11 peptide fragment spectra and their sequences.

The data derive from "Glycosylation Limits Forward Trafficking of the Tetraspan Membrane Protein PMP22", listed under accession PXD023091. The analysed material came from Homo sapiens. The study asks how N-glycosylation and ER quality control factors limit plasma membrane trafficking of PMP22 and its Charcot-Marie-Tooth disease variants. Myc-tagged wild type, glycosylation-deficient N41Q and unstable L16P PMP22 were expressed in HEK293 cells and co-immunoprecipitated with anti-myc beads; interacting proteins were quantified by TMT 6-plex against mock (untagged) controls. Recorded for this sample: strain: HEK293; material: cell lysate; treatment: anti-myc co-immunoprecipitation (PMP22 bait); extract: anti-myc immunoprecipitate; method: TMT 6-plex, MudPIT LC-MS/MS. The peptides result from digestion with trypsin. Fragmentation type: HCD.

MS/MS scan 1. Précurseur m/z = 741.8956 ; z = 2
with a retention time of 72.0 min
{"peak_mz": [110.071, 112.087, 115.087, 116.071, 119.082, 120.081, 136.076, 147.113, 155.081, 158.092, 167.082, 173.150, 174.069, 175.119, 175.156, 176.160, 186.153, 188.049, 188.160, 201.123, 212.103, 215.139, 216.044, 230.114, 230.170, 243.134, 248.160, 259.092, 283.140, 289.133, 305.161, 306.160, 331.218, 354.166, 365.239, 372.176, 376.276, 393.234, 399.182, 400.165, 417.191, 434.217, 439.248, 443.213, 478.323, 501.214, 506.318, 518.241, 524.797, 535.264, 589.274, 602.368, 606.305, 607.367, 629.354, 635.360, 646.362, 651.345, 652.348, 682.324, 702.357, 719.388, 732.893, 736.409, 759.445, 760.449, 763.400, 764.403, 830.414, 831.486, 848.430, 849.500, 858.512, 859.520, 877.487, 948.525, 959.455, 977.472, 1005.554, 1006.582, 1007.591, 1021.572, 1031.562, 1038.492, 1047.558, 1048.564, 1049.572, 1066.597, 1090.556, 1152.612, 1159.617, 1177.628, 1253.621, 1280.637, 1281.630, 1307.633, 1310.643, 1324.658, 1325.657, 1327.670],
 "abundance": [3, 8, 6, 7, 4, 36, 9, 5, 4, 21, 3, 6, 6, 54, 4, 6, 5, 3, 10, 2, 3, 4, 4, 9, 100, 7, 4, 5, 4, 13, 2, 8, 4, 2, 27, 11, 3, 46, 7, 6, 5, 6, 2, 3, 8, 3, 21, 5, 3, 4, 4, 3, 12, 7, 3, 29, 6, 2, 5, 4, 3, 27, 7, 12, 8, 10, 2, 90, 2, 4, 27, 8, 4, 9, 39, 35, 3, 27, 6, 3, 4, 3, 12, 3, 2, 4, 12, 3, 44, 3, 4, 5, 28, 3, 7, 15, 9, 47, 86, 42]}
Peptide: (tmt)-YLEEIATQMR - 99%
What each peak is: 112.087 Imm-R-17, 136.076 Imm-Y, 158.092 y_1-17, 175.119 y_1, 212.103 internal TQ-18, 215.139 internal LE-28, 230.114 internal TQ, 230.170 cleaved tag, 243.134 internal LE, 259.092 internal EE, 289.133 y_2-17, 306.160 y_2, 354.166 internal LEE-18, 365.239 a_1, 372.176 internal LEE, 393.234 b_1, 417.191 y_3-17, 434.217 y_3, 443.213 internal EEIA, 478.323 a_2, 506.318 b_2, 518.241 y_4-17, 535.264 y_4, 589.274 y_5-17, 606.305 y_5, 607.367 a_3, 635.360 b_3, 702.357 y_6-17, 719.388 y_6, 732.893 parent-18^2, 736.409 a_4, 764.403 b_4, 830.414 y_7-18, 848.430 y_7, 877.487 b_5, 948.525 b_6, 959.455 y_8-18, 977.472 y_8, 1021.572 a_7, 1031.562 b_7-18, 1049.572 b_7, 1090.556 y_9, 1159.617 b_8-18, 1177.628 b_8

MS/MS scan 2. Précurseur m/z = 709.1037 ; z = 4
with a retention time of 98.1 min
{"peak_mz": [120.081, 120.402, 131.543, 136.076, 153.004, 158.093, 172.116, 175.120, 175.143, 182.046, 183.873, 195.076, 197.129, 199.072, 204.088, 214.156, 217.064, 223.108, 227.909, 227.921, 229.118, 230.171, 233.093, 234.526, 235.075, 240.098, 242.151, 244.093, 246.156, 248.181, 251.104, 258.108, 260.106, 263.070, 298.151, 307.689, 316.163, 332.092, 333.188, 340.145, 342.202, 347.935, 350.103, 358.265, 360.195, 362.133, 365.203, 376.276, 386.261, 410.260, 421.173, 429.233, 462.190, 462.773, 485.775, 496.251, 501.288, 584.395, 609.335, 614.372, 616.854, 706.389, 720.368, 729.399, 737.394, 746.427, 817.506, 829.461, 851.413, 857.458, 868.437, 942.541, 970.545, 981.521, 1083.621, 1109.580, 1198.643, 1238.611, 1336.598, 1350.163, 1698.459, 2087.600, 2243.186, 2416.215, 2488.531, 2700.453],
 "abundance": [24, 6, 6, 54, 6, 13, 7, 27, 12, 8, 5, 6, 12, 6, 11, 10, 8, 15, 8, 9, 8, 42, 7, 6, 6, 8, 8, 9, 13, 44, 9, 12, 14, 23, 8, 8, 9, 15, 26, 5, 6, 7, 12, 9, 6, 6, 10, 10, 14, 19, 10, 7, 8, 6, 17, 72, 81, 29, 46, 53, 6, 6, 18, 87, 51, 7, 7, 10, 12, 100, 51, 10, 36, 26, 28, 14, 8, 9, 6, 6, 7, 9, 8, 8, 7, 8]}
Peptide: (tmt)-GVDLDQLLDM(ox)SYEQLMQLYSAR - 99%
What each peak is: 136.076 Imm-Y, 158.093 y_1-17, 175.120 y_1, 214.156 internal QL-28, 217.064 internal M(ox)S-18, 223.108 internal SY-28, 229.118 internal DL, 230.171 cleaved tag, 233.093 internal SY-18, 235.075 internal M(ox)S, 240.098 internal EQ-18, 242.151 internal QL, 244.093 internal DQ, 246.156 y_2, 251.104 internal SY, 258.108 internal EQ, 260.106 internal MQ, 263.070 internal DM(ox), 316.163 y_3-17, 332.092 internal DM(ox)S-18, 333.188 y_3, 342.202 internal LLD, 350.103 internal DM(ox)S, 358.265 a_2, 360.195 y_6-18^2, 386.261 b_2, 421.173 internal YEQ, 496.251 y_4, 501.288 b_3, 609.335 y_5, 614.372 b_4, 720.368 y_6-17, 729.399 b_5, 737.394 y_6, 829.461 a_6, 851.413 y_7-17, 857.458 b_6, 868.437 y_7, 942.541 a_7, 970.545 b_7, 981.521 y_8, 1083.621 b_8, 1109.580 y_9, 1198.643 b_9, 1238.611 y_10

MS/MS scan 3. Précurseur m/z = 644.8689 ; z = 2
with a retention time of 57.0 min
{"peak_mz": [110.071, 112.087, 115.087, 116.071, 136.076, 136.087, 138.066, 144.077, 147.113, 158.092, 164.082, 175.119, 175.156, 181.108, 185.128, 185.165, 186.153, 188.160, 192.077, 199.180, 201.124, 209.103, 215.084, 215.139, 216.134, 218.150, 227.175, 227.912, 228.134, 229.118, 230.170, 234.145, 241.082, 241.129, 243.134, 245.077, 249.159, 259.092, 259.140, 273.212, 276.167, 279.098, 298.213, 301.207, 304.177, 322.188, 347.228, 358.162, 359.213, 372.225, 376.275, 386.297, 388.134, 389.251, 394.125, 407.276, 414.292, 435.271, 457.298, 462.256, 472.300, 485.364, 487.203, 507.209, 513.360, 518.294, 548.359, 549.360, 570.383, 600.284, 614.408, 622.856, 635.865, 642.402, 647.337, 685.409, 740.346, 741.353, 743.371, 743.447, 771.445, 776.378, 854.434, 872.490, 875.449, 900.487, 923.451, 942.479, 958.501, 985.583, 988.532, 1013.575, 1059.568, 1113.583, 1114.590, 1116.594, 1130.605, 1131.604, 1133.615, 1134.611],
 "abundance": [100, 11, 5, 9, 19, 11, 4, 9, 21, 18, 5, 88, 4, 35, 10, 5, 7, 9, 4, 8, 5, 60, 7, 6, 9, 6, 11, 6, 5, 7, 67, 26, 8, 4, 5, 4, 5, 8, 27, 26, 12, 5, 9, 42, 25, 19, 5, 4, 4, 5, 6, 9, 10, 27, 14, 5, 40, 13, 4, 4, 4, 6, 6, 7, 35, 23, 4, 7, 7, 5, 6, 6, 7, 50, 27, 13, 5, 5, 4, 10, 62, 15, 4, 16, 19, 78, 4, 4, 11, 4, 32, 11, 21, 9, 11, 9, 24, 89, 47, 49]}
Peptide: (tmt)-ALVEEEITR - 99%
What each peak is: 112.087 Imm-R-17, 158.092 y_1-17, 175.119 y_1, 230.170 cleaved tag, 259.140 y_2-17, 273.212 a_1, 276.167 y_2, 301.207 b_1, 358.162 internal VEE, 372.225 y_3-17, 386.297 a_2, 388.134 internal EEE, 389.251 y_3, 414.292 b_2, 485.364 a_3, 487.203 internal VEEE, 513.360 b_3, 518.294 y_4, 614.408 a_4, 635.865 parent-18^2, 642.402 b_4, 647.337 y_5, 743.447 a_5, 771.445 b_5, 776.378 y_6, 872.490 a_6, 875.449 y_7, 900.487 b_6, 985.583 a_7, 988.532 y_8, 1013.575 b_7

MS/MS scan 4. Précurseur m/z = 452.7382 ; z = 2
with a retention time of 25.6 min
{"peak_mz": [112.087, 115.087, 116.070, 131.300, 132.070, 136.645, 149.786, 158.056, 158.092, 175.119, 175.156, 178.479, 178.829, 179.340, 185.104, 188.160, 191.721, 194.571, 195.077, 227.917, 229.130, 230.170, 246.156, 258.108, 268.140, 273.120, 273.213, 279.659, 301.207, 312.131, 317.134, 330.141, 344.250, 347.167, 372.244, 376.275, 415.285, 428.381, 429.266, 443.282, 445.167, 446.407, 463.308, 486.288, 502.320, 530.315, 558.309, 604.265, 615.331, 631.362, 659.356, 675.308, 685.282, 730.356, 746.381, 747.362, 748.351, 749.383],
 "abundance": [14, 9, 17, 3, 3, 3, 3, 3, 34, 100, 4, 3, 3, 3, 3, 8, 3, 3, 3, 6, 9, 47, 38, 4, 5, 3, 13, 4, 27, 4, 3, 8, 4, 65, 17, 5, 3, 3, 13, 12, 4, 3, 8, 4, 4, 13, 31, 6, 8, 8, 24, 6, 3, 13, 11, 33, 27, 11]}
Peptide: (tmt)-AAADGDR - 98%
What each peak is: 112.087 Imm-R-17, 158.092 y_1-17, 175.119 y_1, 230.170 cleaved tag, 258.108 internal AAD, 273.120 y_2-17, 273.213 a_1, 301.207 b_1, 330.141 y_3-17, 344.250 a_2, 347.167 y_3, 372.244 b_2, 415.285 a_3, 443.282 b_3, 445.167 y_4-17, 530.315 a_4, 558.309 b_4, 604.265 y_6, 615.331 b_5, 730.356 b_6

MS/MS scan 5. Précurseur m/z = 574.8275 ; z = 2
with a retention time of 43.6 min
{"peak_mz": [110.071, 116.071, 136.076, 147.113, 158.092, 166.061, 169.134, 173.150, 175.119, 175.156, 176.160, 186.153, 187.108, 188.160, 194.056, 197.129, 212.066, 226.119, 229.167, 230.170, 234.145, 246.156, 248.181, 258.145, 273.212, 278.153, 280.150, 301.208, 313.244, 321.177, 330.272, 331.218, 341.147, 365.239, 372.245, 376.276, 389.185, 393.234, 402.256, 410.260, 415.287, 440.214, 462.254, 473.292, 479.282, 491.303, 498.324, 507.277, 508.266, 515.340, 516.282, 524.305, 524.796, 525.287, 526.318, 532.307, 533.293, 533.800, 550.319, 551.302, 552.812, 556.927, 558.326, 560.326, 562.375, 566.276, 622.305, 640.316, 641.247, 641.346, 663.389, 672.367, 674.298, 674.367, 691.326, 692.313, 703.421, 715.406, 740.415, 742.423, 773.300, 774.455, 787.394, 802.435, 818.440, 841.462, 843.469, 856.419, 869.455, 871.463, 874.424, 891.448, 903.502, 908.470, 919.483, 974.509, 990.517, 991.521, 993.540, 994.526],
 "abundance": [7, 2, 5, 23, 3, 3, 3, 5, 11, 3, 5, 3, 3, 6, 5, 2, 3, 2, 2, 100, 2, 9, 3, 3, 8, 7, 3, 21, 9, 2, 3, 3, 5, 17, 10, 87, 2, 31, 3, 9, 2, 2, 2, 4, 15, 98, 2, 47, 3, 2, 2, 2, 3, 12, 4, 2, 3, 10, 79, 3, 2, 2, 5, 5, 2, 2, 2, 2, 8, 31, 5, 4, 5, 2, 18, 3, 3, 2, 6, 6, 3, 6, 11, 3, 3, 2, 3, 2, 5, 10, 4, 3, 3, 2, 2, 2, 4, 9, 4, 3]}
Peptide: (tmt)-TALTSAEAR - 90%
What each peak is: 158.092 y_1-17, 175.119 y_1, 230.170 cleaved tag, 246.156 y_2, 331.218 b_1, 402.256 b_2, 515.340 b_3, 703.421 b_5, 774.455 b_6, 818.440 y_8, 903.502 b_7

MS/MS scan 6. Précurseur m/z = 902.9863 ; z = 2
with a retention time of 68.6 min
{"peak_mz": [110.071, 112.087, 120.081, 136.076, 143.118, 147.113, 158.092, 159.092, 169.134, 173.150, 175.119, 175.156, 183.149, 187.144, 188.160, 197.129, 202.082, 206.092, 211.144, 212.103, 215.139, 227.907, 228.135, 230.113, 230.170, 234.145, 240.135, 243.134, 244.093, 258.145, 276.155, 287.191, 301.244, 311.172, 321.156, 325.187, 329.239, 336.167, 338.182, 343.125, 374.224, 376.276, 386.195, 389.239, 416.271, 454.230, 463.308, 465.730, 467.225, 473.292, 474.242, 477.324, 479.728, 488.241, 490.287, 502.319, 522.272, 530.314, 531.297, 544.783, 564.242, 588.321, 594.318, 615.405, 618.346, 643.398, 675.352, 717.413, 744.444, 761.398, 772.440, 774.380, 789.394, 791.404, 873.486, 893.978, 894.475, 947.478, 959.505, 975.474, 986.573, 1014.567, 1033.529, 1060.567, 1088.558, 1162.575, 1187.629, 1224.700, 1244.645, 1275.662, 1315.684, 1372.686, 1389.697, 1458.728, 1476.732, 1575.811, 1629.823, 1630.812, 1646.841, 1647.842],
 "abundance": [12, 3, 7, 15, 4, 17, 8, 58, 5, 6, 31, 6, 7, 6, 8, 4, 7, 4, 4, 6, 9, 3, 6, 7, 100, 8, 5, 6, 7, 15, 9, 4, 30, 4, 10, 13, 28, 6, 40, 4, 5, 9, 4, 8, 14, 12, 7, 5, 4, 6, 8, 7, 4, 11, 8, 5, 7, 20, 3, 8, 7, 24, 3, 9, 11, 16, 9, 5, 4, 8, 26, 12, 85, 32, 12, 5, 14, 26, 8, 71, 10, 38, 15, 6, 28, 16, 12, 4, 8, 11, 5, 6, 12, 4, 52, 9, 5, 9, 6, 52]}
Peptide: (tmt)-VSNLEELPLNEYR - 99%
What each peak is: 112.087 Imm-R-17, 136.076 Imm-Y, 158.092 y_1-17, 175.119 y_1, 230.170 cleaved tag, 301.244 a_1, 321.156 y_2-17, 325.187 internal PLN, 329.239 b_1, 338.182 y_2, 416.271 b_2, 454.230 internal PLNE, 467.225 y_3, 502.319 a_3, 530.314 b_3, 564.242 y_4-17, 615.405 a_4, 643.398 b_4, 744.444 a_5, 772.440 b_5, 774.380 y_6-17, 791.404 y_6, 893.978 parent-18^2, 894.475 parent-17^2, 986.573 a_7, 1014.567 b_7, 1033.529 y_8, 1162.575 y_9, 1224.700 b_9, 1275.662 y_10, 1372.686 y_11-17, 1389.697 y_11, 1458.728 y_12-18, 1476.732 y_12

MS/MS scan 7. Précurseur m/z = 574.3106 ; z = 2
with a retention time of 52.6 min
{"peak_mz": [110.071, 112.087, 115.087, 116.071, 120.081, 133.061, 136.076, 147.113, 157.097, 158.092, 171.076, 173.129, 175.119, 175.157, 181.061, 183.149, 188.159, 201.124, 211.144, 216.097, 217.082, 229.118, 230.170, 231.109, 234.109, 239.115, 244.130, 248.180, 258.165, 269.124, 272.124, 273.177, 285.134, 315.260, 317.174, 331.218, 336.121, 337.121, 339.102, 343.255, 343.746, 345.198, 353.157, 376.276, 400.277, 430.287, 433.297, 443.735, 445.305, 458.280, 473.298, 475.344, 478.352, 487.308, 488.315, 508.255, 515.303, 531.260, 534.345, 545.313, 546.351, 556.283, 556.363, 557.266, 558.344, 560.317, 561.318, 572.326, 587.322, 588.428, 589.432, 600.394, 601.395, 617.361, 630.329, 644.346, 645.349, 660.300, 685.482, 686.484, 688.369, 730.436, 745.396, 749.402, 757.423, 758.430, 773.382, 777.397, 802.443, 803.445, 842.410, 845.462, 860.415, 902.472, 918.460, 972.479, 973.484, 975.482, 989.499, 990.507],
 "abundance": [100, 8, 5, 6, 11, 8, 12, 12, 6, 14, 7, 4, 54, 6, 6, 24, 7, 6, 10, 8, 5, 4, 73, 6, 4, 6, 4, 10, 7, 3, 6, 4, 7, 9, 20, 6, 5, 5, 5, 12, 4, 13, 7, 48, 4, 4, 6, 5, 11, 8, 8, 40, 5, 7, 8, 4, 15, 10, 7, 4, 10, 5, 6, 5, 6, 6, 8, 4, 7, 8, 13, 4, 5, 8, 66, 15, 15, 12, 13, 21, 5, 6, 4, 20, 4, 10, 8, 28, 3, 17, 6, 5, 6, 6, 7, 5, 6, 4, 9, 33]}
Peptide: (tmt)-GEDELSLR - 90%
What each peak is: 112.087 Imm-R-17, 158.092 y_1-17, 175.119 y_1, 230.170 cleaved tag, 488.315 y_4, 531.260 b_3, 617.361 y_5, 660.300 b_4, 773.382 b_5, 842.410 b_6-18, 860.415 b_6, 973.484 b_7

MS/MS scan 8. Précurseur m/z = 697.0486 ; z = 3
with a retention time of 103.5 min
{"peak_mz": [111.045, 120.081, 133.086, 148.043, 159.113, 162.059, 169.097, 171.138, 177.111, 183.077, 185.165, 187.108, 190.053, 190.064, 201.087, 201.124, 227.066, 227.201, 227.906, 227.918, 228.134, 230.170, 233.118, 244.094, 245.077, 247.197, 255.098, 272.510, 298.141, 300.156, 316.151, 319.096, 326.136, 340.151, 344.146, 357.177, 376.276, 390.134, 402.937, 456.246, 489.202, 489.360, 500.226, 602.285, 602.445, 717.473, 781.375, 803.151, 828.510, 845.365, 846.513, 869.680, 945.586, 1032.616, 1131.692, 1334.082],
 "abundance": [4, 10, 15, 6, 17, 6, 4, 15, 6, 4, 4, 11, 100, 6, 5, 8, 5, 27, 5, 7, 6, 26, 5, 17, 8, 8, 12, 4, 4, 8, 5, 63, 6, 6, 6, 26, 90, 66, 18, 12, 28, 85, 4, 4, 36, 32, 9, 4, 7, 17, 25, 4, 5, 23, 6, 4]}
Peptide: (ac)-M(ox)EAVLNELVSVEDLLK(tmt) - 99%
What each peak is: 159.113 internal VS-28, 162.059 a_1, 169.097 internal VS-18, 183.077 internal EA-18, 187.108 internal VS, 190.053 b_1, 201.087 internal EA, 227.066 internal ED-18, 228.134 internal LN, 230.170 cleaved tag, 244.094 internal NE, 245.077 internal ED, 255.098 b_2-64, 298.141 internal SVE-18, 300.156 internal EAV, 316.151 internal SVE, 319.096 b_2, 326.136 b_3-64, 344.146 internal VED, 357.177 internal LNE, 376.276 y_1, 390.134 b_3, 456.246 internal VLNE, 489.202 b_4, 489.360 y_2, 602.285 b_5, 602.445 y_3, 717.473 y_4, 781.375 b_7-64, 828.510 y_5-18, 845.365 b_7, 846.513 y_5, 945.586 y_6, 1032.616 y_7, 1131.692 y_8

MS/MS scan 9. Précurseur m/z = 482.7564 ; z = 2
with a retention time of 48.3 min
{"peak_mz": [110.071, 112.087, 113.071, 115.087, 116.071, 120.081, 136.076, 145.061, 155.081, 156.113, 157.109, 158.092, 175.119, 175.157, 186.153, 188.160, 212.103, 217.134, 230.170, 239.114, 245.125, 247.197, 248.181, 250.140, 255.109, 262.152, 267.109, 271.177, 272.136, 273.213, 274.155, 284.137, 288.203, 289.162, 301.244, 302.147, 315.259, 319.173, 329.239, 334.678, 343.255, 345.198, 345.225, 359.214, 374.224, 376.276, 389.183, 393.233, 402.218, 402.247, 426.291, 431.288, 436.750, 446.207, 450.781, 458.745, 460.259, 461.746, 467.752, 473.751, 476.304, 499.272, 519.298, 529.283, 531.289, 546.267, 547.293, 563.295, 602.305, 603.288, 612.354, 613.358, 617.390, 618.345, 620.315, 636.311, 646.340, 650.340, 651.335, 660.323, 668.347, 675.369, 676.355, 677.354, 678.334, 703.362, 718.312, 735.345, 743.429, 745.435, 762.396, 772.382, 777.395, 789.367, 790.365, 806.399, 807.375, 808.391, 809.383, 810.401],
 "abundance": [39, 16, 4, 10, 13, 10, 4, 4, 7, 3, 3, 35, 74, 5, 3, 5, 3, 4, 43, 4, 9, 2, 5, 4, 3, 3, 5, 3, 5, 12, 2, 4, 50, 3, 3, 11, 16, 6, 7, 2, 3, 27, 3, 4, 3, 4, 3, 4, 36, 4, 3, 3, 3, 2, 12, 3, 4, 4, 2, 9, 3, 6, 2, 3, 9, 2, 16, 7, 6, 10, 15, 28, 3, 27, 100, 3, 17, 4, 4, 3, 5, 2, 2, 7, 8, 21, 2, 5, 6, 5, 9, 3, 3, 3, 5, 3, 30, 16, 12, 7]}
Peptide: (tmt)-DGPFGSR - 99%
What each peak is: 112.087 Imm-R-17, 120.081 Imm-F, 157.109 y_1-18, 158.092 y_1-17, 175.119 y_1, 230.170 cleaved tag, 245.125 y_2-17, 262.152 y_2, 302.147 y_3-17, 319.173 y_3, 345.198 b_1, 374.224 a_2, 389.183 internal PFGS, 402.218 b_2, 473.751 parent-18^2, 499.272 b_3, 546.267 y_5-17, 563.295 y_5, 602.305 y_6-18, 603.288 y_6-17, 618.345 a_4, 620.315 y_6, 646.340 b_4, 675.369 a_5, 703.362 b_5, 772.382 b_6-18

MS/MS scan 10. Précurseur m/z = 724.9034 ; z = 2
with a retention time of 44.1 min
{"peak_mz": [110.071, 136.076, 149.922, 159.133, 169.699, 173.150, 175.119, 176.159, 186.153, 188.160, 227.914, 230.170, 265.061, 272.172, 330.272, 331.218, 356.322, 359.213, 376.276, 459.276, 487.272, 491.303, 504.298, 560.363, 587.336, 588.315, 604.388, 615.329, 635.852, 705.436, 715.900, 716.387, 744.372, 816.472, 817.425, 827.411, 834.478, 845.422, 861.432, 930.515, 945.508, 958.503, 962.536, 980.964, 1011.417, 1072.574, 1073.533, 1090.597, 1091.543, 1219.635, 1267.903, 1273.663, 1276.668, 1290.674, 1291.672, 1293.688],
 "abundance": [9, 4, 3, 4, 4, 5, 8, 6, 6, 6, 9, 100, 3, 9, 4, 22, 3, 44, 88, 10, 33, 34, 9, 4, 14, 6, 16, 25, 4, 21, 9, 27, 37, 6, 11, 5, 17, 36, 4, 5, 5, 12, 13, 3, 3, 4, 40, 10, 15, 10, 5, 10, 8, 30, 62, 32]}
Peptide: (tmt)-EQQETIDK(tmt) - 99%
What each peak is: 230.170 cleaved tag, 331.218 a_1, 359.213 b_1, 376.276 y_1, 459.276 a_2, 487.272 b_2, 491.303 y_2, 587.336 a_3, 604.388 y_3, 615.329 b_3, 705.436 y_4, 715.900 parent-18^2, 716.387 parent-17^2, 744.372 b_4, 816.472 y_5-18, 817.425 a_5, 827.411 b_5-18, 834.478 y_5, 845.422 b_5, 930.515 a_6, 945.508 y_6-17, 958.503 b_6, 962.536 y_6, 1073.533 b_7, 1090.597 y_7

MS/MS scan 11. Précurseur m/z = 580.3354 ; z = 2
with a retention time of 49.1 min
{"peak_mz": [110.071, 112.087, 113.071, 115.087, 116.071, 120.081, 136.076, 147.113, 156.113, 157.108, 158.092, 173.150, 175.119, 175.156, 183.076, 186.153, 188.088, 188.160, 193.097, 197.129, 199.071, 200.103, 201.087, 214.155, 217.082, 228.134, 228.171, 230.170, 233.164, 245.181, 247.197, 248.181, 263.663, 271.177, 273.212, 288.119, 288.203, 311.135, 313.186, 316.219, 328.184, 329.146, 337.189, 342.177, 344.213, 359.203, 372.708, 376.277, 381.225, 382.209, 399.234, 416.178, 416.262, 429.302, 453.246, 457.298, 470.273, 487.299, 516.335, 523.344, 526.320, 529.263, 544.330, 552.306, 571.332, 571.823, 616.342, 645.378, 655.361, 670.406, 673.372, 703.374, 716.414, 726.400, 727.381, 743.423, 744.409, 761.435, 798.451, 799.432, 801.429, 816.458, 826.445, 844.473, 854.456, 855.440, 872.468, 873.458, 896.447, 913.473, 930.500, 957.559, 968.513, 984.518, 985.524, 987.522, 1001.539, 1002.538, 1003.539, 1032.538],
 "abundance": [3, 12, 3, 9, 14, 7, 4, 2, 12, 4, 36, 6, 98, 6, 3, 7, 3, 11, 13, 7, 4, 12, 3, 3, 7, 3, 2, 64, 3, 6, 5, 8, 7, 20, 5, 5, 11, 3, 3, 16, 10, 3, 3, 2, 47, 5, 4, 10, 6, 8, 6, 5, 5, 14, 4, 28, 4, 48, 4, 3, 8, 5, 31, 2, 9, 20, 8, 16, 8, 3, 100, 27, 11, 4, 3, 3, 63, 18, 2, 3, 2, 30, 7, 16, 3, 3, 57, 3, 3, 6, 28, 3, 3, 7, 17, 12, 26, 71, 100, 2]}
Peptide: (tmt)-NLSEAQLR - 99%
What each peak is: 112.087 Imm-R-17, 157.108 y_1-18, 158.092 y_1-17, 175.119 y_1, 183.076 internal EA-18, 199.071 internal SE-18, 200.103 internal AQ, 201.087 internal EA, 217.082 internal SE, 230.170 cleaved tag, 271.177 y_2-17, 288.119 internal SEA, 288.203 y_2, 311.135 internal EAQ-18, 313.186 internal AQL, 316.219 a_1, 329.146 internal EAQ, 344.213 b_1, 399.234 y_3-17, 416.178 internal SEAQ, 416.262 y_3, 429.302 a_2, 457.298 b_2, 470.273 y_4-17, 487.299 y_4, 516.335 a_3, 526.320 b_3-18, 544.330 b_3, 571.332 parent-18^2, 571.823 parent-17^2, 616.342 y_5, 645.378 a_4, 655.361 b_4-18, 673.372 b_4, 703.374 y_6, 716.414 a_5, 726.400 b_5-18, 727.381 b_5-17, 744.409 b_5, 798.451 y_7-18, 799.432 y_7-17, 816.458 y_7, 844.473 a_6, 854.456 b_6-18, 855.440 b_6-17, 872.468 b_6